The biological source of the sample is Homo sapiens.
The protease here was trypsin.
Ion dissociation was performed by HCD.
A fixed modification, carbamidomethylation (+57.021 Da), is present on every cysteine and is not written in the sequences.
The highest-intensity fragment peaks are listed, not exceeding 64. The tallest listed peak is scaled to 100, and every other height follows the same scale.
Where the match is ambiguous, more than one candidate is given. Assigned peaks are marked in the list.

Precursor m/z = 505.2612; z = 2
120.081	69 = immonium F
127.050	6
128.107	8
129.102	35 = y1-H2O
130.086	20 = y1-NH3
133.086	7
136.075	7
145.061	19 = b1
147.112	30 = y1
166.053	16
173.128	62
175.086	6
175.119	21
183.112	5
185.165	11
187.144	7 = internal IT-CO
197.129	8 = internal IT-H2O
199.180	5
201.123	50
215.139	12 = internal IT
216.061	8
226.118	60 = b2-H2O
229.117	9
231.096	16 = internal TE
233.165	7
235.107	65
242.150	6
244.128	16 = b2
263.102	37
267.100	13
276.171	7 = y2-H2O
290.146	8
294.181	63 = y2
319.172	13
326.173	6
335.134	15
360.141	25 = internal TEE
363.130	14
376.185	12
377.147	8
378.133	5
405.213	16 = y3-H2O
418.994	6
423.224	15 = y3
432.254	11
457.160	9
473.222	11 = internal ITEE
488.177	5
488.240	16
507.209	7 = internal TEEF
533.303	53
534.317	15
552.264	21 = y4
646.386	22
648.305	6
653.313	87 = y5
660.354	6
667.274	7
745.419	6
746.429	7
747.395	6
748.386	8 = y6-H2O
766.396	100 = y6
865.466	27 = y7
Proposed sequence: [Carbamyl]-TVITEEFK, 0.99
Theoretical neutral mass: 1008.5128 Da | Explained intensity: 53% | Bond coverage: 7 of 7 | Source protein: Far upstream element-binding protein 3 (FUBP3, Q96I24) | Position in protein: 76-83 | Species: Homo sapiens | Neutral mass: 1008.508 Da